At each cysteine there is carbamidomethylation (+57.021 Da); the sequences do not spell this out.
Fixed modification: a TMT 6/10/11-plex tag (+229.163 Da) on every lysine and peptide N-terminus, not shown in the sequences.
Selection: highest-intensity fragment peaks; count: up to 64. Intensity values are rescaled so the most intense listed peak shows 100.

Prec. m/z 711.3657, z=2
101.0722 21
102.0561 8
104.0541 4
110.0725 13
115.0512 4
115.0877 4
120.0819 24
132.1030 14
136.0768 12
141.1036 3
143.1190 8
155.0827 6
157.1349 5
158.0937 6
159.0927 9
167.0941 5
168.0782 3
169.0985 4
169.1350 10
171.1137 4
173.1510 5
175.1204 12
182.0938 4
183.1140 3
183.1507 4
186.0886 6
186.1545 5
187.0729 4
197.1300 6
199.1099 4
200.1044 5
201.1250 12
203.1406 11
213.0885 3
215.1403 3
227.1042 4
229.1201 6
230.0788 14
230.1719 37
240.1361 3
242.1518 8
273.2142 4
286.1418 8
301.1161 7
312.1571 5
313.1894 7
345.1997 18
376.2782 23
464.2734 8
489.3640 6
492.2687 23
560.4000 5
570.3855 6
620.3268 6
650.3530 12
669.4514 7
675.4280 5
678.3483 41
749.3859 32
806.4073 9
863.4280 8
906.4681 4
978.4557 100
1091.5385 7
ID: DFWAGGDLQAL, near certain, 99%
Modified residues: only the fixed ones
Chemical formula: C63[13C]4H97N14[15N]O19
Theoretical neutral mass: 1420.7190 Da
Precursor error: -1.5 ppm
Backbone bonds with an ion: 10 of 10
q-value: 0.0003
Termini: one end was not made by the enzyme
Fragment ions: y1 (132.1030), y2 (203.1406), b1 (345.1997), b2 (492.2687), b3 (678.3483), b4 (749.3859), b5 (806.4073), b6 (863.4280), b7 (978.4557), b8 (1091.5385), y3-H2O (313.1894), a2 (464.2734), a3 (650.3530), internal GG (115.0512), internal AGG (186.0886), internal QA (200.1044), internal DL-CO (201.1250), internal DL (229.1201), internal GGD (230.0788), internal LQ (242.1518), internal GDL (286.1418), internal AGGD (301.1161), immonium Q (101.0722), immonium F (120.0819), immonium W (159.0927), tag ion (230.1719)

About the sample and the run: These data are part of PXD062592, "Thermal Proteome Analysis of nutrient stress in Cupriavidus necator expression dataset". The sample derives from Cupriavidus necator H16. Experimental condition: strain: H16; material: cells. Enzymatic digestion was performed using trypsin. Instrument: Q Exactive. Fragments with a clear isotope pattern were recalculated as singly charged ions.